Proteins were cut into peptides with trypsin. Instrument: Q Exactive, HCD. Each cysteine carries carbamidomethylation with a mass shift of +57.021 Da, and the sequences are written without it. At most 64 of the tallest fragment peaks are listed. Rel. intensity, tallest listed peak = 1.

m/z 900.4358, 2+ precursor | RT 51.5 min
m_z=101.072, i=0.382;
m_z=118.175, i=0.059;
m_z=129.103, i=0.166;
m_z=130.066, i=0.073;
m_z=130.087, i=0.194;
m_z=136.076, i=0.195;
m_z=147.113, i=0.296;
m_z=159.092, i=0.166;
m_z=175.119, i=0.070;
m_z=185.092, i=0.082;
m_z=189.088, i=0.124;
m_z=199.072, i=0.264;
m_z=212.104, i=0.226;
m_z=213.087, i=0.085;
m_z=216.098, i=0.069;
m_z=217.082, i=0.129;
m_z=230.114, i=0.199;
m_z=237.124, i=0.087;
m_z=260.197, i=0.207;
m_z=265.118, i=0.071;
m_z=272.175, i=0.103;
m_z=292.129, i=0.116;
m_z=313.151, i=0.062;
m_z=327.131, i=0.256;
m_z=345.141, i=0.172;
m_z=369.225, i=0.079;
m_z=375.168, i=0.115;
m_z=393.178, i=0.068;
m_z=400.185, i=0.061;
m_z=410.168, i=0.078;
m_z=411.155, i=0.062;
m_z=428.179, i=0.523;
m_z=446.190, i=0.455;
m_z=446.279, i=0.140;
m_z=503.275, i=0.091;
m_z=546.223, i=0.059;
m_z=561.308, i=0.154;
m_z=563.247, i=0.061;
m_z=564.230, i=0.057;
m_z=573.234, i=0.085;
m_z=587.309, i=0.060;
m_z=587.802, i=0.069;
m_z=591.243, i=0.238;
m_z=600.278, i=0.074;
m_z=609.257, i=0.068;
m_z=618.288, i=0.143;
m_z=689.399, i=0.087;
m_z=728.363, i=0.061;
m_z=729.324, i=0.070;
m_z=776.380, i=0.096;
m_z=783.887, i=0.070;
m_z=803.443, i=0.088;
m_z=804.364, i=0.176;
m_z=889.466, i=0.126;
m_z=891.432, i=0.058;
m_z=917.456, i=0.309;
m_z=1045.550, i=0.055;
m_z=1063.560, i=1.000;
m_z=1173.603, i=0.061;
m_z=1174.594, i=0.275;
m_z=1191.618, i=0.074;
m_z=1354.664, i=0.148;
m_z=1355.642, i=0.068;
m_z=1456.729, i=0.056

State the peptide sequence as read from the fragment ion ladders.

Neutral mass 1798.857 Da (precursor m/z 900.4358, 2+).

With water plus a proton (19.018) as the starting point, the y ladder from the C-terminus reads:
y1 147.113: +128.095 = K
y2 260.197: +113.084 = L/I
y3 446.279: +186.082 = W
y4 561.308: +115.029 = D
y5 689.399: +128.091 = K
y6 803.443: +114.044 = N
y8 1063.560: +260.117 = perhaps L/I + M(+15.99), or P + Y (order unknown)
y9 1191.618: +128.058 = Q
What is left from the last y ion to MH+: 608.25 = an unread stretch

b ladder, starting at 1.007 for a proton, read from the N-terminus:
b2 217.082: +216.075 = perhaps D + T, or E + S (order unknown)
b3 345.141: +128.059 = Q
b4 446.190: +101.049 = T
b5 609.257: +163.067 = Y

From these steps alone: <216.075>QTYQ<260.117>NKDWLK. L stands for leucine or isoleucine, which have the same mass.

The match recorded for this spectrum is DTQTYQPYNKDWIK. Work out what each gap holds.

216.075 Da is DT, whose residues add up to 216.075.
260.117 Da is PY, whose residues add up to 260.116.
Calculated mass 1798.853 Da; observed 1798.857 Da.

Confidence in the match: 99%
Matched peaks: y8 (1063.560); b4-18 (428.179); b4 (446.190); immonium Q (101.072); y1 (147.113); y9-17 (1174.594); b2-18 (199.072); b3-18 (327.131); b5-18 (591.243); internal-TQ-18 (212.104); y2 (260.197); internal-TQ (230.114); immonium Y (136.076); y1-17 (130.087); b3 (345.141); y1-18 (129.103); immonium W (159.092); y4 (561.308); internal-PYNKD (618.288); y3 (446.279); b2 (217.082); a2 (189.088); internal-YQ (292.129); internal-PYN (375.168); y6 (803.443); y5 (689.399); internal-TY-28 (237.124); y9 (1191.618); internal-TY (265.118); y12-17^2+ (783.887); y9-17^2+ (587.802); internal-QTY (393.178); b5 (609.257); y11^2+ (728.363); y9-18 (1173.603); y9-18^2+ (587.309); parent-18^2+ (891.432); y8-18 (1045.550)